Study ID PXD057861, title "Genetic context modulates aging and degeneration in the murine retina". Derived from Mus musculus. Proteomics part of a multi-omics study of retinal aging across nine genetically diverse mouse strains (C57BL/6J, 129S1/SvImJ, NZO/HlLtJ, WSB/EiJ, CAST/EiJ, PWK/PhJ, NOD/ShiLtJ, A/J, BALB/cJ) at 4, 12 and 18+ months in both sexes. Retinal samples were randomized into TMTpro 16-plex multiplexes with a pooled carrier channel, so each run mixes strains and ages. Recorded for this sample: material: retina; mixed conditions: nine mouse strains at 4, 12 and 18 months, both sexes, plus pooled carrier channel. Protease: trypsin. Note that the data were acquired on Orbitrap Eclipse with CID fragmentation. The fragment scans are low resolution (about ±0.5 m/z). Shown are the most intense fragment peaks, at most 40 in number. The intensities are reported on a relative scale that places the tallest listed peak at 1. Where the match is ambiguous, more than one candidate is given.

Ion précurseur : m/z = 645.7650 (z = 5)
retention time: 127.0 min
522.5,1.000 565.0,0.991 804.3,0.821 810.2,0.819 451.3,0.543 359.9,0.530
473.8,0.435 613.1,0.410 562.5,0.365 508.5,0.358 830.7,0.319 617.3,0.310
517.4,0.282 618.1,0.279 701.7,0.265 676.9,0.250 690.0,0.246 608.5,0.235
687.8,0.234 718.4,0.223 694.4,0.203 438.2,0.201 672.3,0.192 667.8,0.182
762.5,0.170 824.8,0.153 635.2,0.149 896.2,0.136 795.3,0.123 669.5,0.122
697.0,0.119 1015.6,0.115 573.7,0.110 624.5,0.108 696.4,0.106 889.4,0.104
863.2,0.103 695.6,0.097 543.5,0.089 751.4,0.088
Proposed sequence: (tmtpro)-LSAGELASLSASQVPTALTFEEPVAK(tmtpro)
Match probability: 0.90
Modifications: a TMTpro tag on the N-terminus and a TMTpro tag on K26
Monoisotopic mass: 3223.7837 Da
Intensity explained: 45%
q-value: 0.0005
Annotation: y2 (522.5) | y12(2+) (804.3) | b14(2+) (810.2) | y1 (451.3) | y4(2+) (359.9) | y8(2+) (613.1) | y7(2+) (562.5) | y4 (718.4) | b5 (762.5) | y9(2+) (669.5) | b8-H2O (1015.6) | b13-H2O(2+) (751.4)